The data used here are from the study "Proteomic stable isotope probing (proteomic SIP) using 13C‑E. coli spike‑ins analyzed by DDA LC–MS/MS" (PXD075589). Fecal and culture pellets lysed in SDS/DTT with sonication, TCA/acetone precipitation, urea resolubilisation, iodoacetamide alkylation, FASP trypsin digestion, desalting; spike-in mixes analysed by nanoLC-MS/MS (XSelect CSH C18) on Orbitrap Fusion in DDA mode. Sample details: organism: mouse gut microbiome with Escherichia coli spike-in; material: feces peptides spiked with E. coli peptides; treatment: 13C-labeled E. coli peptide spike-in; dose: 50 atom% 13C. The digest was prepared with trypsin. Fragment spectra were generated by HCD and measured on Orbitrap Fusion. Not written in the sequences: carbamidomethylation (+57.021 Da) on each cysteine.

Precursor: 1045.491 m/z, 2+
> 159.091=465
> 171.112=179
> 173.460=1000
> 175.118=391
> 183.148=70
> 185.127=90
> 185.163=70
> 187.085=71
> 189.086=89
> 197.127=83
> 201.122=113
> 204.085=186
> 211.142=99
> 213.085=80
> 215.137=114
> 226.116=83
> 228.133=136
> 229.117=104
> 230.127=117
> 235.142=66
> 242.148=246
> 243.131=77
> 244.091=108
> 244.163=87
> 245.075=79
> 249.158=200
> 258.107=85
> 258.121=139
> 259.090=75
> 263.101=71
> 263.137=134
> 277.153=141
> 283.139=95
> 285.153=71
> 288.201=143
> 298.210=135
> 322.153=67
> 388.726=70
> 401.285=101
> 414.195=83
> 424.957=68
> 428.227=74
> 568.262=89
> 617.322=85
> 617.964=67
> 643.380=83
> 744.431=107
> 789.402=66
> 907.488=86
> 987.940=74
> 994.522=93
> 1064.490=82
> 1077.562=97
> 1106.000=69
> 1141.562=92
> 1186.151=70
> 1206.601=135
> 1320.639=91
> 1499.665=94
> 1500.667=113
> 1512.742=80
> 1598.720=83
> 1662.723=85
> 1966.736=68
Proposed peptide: VAAWYDNEM[Oxidation]SYTNQLIR, probability 0.99
Elemental formula: C92H136N24O30S
Theoretical neutral mass: 2088.9575 Da
Bonds covered: 12 of 16
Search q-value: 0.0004
Observed mass: 2088.967 Da
Order not fixed by the main ion series: V1-A2, D6-E8, N13-Q14
Annotation:
159.09	Imm-W
171.11	b2
175.12	y1
242.15	b3
288.20	y2
401.29	y3
428.23	b4
643.38	y5
744.43	y6
907.49	y7
994.52	y8
1077.56	y9-CH4SO
1141.56	y9
1206.60	y10-CH4SO
1320.64	y11-CH4SO
1499.67	y12
1500.67	y12 isotope
1662.72	y13